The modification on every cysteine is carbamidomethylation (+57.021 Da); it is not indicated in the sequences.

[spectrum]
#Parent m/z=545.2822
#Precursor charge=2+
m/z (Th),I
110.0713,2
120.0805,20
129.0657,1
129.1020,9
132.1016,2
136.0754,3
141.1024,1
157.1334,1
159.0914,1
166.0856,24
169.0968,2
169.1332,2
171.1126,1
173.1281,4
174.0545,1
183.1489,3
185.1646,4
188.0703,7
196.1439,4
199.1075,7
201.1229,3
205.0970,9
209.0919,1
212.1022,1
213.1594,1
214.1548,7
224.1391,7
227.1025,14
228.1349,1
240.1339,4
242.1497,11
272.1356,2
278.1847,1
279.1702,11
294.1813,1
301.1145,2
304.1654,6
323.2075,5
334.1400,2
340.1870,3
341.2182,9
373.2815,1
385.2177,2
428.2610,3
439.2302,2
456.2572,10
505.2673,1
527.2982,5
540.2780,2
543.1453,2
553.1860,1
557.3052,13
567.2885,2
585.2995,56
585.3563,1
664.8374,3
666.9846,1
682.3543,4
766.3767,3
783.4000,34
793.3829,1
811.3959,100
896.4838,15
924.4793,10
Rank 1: RDLAEPELF
Assignment confidence: 99%
Next best: none found
Molecular formula: C49H76N12O16 | Calculated monoisotopic mass: 1088.5502 Da | Mass error: -0.3 ppm | Organism: Caenorhabditis elegans | Order taken from the database: R1-D2
Peak assignments:
m/z 120.0805: imm F
m/z 166.0856: y1+
m/z 199.1075: internal-EP-CO
m/z 209.0919: internal-EP-H2O
m/z 227.1025: internal-EP
m/z 272.1356: b2+
m/z 279.1702: y2+
m/z 340.1870: internal-PEL
m/z 385.2177: b3+
m/z 428.2610: a4+
m/z 439.2302: b4-NH3+
m/z 456.2572: b4+
m/z 505.2673: y4+
m/z 557.3052: a5+
m/z 567.2885: b5-H2O+
m/z 585.2995: b5+
m/z 682.3543: b6+
m/z 783.4000: a7+
m/z 793.3829: b7-H2O+
m/z 811.3959: b7+
m/z 896.4838: a8+
m/z 924.4793: b8+

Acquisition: Sample from Caenorhabditis elegans. Meiotic nuclei isolated from young adults; anti-HA immunoprecipitation of SYP-4::HA, SDS-PAGE, in-gel trypsin or chymotrypsin digestion; nanoLC C18 (HSS T3) coupled to Orbitrap Fusion Lumos, positive mode, data-dependent MS/MS; Mascot search with phospho (STY). Experimental condition: strain: syp-4::ha(ie29); gfp::cosa-1(meIs8); genotype: HA-tagged SYP-4, GFP-tagged COSA-1; material: meiotic nuclei from germline; time: young adult (48 hours after L1); medium: peptone-enriched nematode growth medium with E. coli OP50; treatment: bait: anti-HA antibody (SYP-4::HA); extract: anti-HA immunoprecipitation, in-gel digestion. The proteins underwent chymotrypsin digestion.